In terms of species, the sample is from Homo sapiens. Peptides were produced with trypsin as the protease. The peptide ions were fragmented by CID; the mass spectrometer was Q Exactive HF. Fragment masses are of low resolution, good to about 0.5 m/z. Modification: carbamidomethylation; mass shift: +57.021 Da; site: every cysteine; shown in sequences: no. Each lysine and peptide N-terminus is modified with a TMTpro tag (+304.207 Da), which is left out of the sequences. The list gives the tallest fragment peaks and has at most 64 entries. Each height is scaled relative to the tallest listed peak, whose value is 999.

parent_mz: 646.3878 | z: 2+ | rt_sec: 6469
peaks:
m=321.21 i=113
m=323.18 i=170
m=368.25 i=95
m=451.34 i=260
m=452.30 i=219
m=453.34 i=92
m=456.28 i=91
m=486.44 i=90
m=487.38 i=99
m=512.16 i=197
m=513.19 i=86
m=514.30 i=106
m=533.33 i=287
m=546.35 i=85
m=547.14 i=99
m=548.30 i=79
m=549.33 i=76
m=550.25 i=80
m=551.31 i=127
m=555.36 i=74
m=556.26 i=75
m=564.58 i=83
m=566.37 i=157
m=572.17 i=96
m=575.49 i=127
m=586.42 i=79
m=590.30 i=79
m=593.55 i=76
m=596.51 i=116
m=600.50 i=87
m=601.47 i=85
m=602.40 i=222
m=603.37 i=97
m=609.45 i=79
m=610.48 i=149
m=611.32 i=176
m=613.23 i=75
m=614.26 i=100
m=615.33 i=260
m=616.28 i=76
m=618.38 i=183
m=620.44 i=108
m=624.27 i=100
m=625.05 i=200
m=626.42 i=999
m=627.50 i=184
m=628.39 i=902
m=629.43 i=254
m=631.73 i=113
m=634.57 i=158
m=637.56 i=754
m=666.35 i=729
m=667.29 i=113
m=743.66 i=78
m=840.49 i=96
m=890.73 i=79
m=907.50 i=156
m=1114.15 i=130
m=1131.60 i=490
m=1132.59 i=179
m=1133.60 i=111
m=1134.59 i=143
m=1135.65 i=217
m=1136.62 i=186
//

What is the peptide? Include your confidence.
FVDLGAPLR
Confidence: 0.99
Runners-up: -

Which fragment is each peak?
456.28 (y4); 626.42 (y6 +LG); 840.49 (y8 +VD); 551.31 (b2 +FV); 666.35 (b3 +D); 907.50 (b6 +LGA); 368.25 (y3-NH3); 609.45 (y6-NH3); 533.33 (b2-H2O); 637.56 (precursor-H2O²⁺); 627.50 (y6 iso1); 667.29 (b3 iso1)

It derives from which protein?
Isoform 2 of Neurabin-1 (PPP1R9A, Q9ULJ8-2), residues 118 to 126 (not unique: other genes encoding it, 2).